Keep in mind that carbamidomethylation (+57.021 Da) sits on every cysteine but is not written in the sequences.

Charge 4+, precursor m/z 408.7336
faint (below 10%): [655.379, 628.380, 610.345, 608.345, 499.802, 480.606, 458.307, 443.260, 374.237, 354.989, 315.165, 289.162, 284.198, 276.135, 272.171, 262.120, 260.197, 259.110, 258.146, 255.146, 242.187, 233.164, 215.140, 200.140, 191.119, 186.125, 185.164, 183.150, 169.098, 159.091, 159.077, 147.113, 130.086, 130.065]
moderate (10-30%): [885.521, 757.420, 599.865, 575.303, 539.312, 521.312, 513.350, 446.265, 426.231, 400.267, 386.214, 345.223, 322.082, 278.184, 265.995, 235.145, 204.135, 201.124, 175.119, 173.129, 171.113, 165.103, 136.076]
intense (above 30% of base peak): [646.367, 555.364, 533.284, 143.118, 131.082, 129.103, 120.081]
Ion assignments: [(175.119, "y1 +R"), (400.267, "y3 +PK"), (513.350, "y4 +L"), (628.380, "y5 +D"), (757.420, "y6 +E"), (885.521, "y7 +K"), (443.260, "y7 2+"), (499.802, "y8 2+ +I"), (599.865, "y10 2+ +TV"), (159.077, "b2 +SA"), (655.379, "y11-NH3 2+"), (131.082, "a2"), (120.081, "Imm-F")]
Best candidate: SAFQTVIKEDLPKR - confident, 98%
Modified residues: none
Molecular formula: C73H122N20O22
Calculated monoisotopic mass: 1630.9043 Da
Mass error: +0.6 ppm
Protein: Laminin subunit alpha-3 (Lama3, Q61789)
Protein positions: 2199-2212
Taxon: Mus musculus
Order taken from the database: S1-A2, F3-Q4, T5-V6, P12-K13

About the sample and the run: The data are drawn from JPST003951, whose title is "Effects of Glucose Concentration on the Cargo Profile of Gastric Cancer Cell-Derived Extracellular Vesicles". Source organism: Mus musculus. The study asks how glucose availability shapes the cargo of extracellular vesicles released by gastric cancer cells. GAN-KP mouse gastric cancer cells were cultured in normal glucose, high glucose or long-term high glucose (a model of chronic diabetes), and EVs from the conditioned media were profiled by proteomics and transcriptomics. Proteins were digested with trypsin. Instrument | Q Exactive.